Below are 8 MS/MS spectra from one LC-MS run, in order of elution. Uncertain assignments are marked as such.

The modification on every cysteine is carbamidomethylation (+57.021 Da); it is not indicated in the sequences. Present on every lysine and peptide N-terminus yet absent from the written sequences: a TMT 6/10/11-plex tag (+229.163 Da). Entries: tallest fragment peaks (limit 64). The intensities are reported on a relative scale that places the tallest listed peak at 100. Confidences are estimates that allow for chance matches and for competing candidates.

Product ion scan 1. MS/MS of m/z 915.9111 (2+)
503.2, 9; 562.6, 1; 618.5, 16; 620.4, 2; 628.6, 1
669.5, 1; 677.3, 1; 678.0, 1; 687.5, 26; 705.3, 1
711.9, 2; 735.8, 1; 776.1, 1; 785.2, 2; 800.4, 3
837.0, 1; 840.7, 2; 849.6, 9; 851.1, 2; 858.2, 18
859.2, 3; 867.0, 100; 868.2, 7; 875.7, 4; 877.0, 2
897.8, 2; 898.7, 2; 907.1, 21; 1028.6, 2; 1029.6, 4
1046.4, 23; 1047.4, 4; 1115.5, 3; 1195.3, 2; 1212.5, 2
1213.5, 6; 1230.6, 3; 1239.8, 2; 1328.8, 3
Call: GTDDS(+79.97)PKNSQED (prob. 0.98)
Monoisotopic mass: 1829.8086 Da | Peptide ends: one end was not made by the enzyme | Order taken from the database: G1-D3, P6-E11
Fragment matches:
  503.2 b_3
  618.5 b_4
  687.5 b_5-H3PO4
  800.4 b_11-H3PO4++
  849.6 b_11++
  867.0 parent-H3PO4++
  907.1 parent-H2O++
  1028.6 y_7-H2O
  1029.6 y_7-NH3
  1046.4 y_7
  1047.4 y_7 iso1
  1115.5 y_8-H3PO4
  1213.5 y_8
  1230.6 y_9-H3PO4
  1328.8 y_9

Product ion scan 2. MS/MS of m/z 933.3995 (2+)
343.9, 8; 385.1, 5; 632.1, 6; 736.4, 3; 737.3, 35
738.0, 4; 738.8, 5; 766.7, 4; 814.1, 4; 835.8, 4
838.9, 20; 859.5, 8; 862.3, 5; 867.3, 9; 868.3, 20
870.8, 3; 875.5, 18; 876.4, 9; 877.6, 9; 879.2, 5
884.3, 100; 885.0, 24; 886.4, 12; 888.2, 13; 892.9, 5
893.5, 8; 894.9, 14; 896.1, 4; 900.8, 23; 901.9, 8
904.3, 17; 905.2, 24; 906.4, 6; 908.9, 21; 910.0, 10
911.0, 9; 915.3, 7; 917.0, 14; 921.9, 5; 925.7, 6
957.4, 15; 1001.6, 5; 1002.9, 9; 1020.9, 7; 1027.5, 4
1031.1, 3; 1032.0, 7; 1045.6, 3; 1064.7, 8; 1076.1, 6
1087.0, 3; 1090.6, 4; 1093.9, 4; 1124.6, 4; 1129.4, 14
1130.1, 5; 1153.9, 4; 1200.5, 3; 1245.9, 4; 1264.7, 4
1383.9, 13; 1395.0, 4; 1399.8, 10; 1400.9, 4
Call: SFASDGDS(+79.97)GTCSPLR (prob. 0.25) / SFASDGDSGTCS(+79.97)PLR (prob. 0.20) / SFASDGDSGT(+79.97)CSPLR (prob. 0.05) / none of these (prob. 0.50)
Same sequence; the site is what is uncertain.
Fragment matches, taking the likeliest candidate:
  385.1 y_3
  632.1 y_5
  737.3 b_5
  859.5 y_8-H3PO4
  884.3 parent-H3PO4++
  957.4 y_8
  1129.4 y_10

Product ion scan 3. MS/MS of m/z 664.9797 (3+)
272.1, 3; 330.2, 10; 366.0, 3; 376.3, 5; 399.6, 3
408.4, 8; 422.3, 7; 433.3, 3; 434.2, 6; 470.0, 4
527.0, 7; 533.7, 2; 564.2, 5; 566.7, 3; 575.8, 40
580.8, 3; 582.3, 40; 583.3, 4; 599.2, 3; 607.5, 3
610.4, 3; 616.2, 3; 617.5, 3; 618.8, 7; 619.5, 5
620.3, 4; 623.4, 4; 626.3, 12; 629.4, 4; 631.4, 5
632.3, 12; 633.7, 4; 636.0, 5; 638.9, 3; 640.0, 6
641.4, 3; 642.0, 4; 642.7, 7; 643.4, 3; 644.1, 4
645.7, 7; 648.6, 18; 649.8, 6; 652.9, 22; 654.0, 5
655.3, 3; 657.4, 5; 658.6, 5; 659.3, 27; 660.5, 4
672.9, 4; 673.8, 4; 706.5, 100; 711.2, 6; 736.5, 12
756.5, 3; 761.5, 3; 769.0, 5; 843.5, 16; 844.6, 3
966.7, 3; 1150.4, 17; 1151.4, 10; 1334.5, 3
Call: GFPQPSPSDDPSLS(+79.97)PR (prob. 0.50) / GFPQPSPSDDPS(+79.97)LSPR (prob. 0.40)
Same sequence; the site is what is uncertain.
Protein: Protein phosphatase 1 regulatory subunit 14A (Ppp1r14a, Q91VC7)
Fragment matches, taking the likeliest candidate:
  272.1 y_2
  330.2 b_4++
  434.2 b_2
  575.8 y_10++
  618.8 y_12-H3PO4++
  629.4 b_10++
  632.3 parent-H3PO4+++
  641.4 b_4-H2O
  659.3 b_4
  660.5 b_4 iso1
  756.5 b_5
  843.5 b_6
  844.6 b_6 iso1
  1150.4 y_10
  1151.4 y_10 iso1
  1334.5 y_12

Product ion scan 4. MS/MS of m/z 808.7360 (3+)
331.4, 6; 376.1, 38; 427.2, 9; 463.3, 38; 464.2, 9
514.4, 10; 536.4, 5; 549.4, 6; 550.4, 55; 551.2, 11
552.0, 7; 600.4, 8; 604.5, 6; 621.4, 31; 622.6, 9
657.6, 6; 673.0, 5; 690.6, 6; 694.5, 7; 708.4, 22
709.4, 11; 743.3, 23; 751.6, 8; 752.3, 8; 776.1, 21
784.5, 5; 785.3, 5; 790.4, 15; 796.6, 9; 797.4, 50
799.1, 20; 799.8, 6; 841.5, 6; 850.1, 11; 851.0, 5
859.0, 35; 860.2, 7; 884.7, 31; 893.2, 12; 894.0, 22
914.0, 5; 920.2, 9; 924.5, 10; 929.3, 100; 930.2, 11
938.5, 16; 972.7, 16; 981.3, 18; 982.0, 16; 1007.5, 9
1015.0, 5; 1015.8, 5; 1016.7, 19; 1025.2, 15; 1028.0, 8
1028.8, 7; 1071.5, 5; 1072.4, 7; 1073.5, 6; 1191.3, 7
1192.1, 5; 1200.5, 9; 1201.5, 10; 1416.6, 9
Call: TTS(+79.97)PDLFESQSLTSASSK (prob. 0.85) / TT(+79.97)SPDLFESQSLTSASSK (prob. 0.10)
Same sequence; the site is what is uncertain.
Monoisotopic mass: 2423.1875 Da | Protein: Epsin-2 (Epn2, Q8CHU3) | Order taken from the database: T2-L6, S9-T13
Fragment matches, taking the likeliest candidate:
  331.4 b_1
  376.1 y_1
  463.3 y_2
  464.2 y_2 iso1
  550.4 y_3
  551.2 y_3 iso1
  621.4 y_4
  708.4 y_5
  709.4 y_5 iso1
  776.1 parent-H3PO4+++
  850.1 b_13-H2O++
  859.0 b_13++
  924.5 b_6
  929.3 b_15-H2O++
  981.3 b_16++
  1025.2 b_17++
  1071.5 b_7
  1200.5 b_8

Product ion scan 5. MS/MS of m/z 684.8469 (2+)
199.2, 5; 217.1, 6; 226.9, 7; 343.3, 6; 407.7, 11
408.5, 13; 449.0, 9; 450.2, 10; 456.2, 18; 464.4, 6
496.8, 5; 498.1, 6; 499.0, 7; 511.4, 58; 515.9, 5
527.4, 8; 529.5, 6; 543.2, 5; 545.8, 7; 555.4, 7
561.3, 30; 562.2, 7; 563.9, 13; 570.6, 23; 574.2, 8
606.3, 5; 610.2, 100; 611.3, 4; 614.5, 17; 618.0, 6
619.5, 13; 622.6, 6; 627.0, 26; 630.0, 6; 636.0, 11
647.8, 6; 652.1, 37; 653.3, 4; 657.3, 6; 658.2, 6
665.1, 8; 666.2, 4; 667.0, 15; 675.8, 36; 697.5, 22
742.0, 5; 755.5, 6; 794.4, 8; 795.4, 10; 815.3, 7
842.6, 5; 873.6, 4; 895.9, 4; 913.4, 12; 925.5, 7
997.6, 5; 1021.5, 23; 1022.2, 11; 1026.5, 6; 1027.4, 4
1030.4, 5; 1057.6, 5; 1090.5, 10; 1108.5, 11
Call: LLAST(+79.97)PESEL (prob. 0.98)
Monoisotopic mass: 1367.6788 Da | Protein: Sodium-dependent neutral amino acid transporter SLC6A17 (Slc6a17, Q8BJI1) | Peptide ends: one end was not made by the enzyme | Order taken from the database: P6-E7, E9-L10
Fragment matches:
  343.3 b_1
  527.4 b_3
  574.2 y_5
  614.5 b_4
  636.0 parent-H3PO4++
  657.3 y_6-H3PO4
  675.8 parent-H2O++
  697.5 b_5-H3PO4
  794.4 b_6-H3PO4
  795.4 b_5
  815.3 y_8-H3PO4
  913.4 y_8
  1021.5 b_7
  1026.5 y_9
  1027.4 y_9 iso1
  1090.5 b_8-H2O
  1108.5 b_8

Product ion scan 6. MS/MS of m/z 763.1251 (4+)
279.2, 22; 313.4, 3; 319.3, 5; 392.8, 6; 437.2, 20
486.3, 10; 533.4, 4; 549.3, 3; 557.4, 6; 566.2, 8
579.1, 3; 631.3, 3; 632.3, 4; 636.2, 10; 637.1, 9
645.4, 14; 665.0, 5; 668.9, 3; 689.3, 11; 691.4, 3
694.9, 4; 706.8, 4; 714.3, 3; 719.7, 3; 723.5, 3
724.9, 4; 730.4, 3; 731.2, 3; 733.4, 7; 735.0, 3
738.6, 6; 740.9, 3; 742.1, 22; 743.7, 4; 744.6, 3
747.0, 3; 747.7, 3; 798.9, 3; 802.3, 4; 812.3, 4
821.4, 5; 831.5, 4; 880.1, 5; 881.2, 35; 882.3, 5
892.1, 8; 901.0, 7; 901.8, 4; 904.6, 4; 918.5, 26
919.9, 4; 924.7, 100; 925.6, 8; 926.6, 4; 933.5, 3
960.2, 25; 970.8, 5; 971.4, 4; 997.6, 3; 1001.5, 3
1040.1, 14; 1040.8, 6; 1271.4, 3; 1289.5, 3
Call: GDVMS(+79.97)TACGTPGYVAPEVLAQKPY (prob. 0.70) / GDVMST(+79.97)ACGTPGYVAPEVLAQKPY (prob. 0.20)
Same sequence; the site is what is uncertain.
Protein: Calcium/calmodulin-dependent protein kinase type 1D (Camk1d, Q8BW96)
Fragment matches, taking the likeliest candidate:
  279.2 y_2
  437.2 b_7-H3PO4++
  486.3 b_7++
  632.3 b_4
  636.2 y_3
  802.3 b_6-H3PO4
  881.2 y_14++
  960.2 y_16++
  971.4 b_7
  1040.1 y_17++
  1289.5 b_10

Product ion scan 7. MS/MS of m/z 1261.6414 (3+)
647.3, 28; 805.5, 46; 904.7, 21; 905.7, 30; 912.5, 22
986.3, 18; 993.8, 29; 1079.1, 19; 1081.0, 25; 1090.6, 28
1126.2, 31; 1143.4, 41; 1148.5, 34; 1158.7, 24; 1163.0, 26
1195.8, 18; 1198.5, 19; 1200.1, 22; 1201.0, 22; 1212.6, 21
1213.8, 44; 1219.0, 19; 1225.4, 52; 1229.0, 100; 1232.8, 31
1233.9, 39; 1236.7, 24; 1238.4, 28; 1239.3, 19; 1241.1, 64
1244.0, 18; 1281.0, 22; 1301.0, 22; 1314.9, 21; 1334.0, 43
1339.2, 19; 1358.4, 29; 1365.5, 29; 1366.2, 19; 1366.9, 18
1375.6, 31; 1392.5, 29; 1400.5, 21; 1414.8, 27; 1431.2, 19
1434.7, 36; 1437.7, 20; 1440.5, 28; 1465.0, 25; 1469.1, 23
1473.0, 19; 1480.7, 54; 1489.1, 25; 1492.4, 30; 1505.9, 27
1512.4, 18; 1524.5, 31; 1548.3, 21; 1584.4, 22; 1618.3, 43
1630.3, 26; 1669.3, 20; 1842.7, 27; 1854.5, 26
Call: HLSNVSSTGSIDMVDS(+79.97)PQLATLADEVSASLAK at M+1 (prob. 0.35) / none of these (prob. 0.65)
Fragment matches:
  647.3 y_4
  805.5 y_6
  904.7 y_7
  1090.6 b_19-H3PO4++
  1126.2 b_20-H3PO4++
  1148.5 y_9
  1225.4 b_21++
  1229.0 parent-H3PO4+++
  1375.6 b_24++
  1414.8 y_25++
  1440.5 b_26-H3PO4++
  1489.1 b_26++

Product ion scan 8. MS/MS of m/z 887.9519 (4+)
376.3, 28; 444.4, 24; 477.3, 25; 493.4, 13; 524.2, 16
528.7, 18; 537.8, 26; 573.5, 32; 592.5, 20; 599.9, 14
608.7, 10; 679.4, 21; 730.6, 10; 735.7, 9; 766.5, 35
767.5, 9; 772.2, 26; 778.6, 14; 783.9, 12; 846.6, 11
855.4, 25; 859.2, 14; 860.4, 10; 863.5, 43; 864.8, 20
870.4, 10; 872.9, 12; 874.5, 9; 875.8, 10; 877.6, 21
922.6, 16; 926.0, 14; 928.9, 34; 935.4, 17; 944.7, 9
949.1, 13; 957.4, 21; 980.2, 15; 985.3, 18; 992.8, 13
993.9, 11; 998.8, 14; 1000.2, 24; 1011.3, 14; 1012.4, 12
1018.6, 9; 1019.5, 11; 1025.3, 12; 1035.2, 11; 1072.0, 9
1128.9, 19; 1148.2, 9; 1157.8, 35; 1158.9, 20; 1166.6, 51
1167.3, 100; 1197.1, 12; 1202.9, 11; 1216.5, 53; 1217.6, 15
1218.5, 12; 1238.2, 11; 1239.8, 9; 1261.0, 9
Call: S(+79.97)MSETGTAAAPGVSSELLSVAAQTLLSSDTK at M+1 (prob. 0.40) / SMS(+79.97)ETGTAAAPGVSSELLSVAAQTLLSSDTK at M+1 (prob. 0.25) / SMSET(+79.97)GTAAAPGVSSELLSVAAQTLLSSDTK at M+1 (prob. 0.15) / SMSETGT(+79.97)AAAPGVSSELLSVAAQTLLSSDTK at M+1 (prob. 0.10)
Same sequence; the site is what is uncertain.
Protein: Protein capicua homolog (Cic, Q924A2)
Fragment matches, taking the likeliest candidate:
  376.3 y_1
  477.3 y_2
  573.5 b_9++
  592.5 y_3
  679.4 y_4
  766.5 y_5
  767.5 y_5 iso1
  863.5 parent-H3PO4++++
  992.8 y_7
  1000.2 b_18++
  1128.9 b_21++
  1157.8 y_21-H2O++
  1166.6 y_21++
  1216.5 b_10
  1217.6 b_10 iso1

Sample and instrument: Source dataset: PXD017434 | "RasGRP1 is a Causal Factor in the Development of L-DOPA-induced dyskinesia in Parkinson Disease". The sample comes from Mus musculus. The study asks how striatal RasGRP1 contributes to L-DOPA-induced dyskinesia in a 6-hydroxydopamine lesioned mouse model of Parkinson disease. Striatum from wild type and RasGRP1 knockout mice treated with L-DOPA was analysed by TMT-labelled phosphoproteomics, with both genotypes multiplexed in each plex. Experimental condition: material: striatum; treatment: L-DOPA; extract: phosphopeptide enrichment (Fe-NTA). Cleaved with trypsin. Spectra were recorded on Orbitrap Fusion using CID fragmentation. Low-resolution MS/MS; allow 0.5 m/z on fragment masses.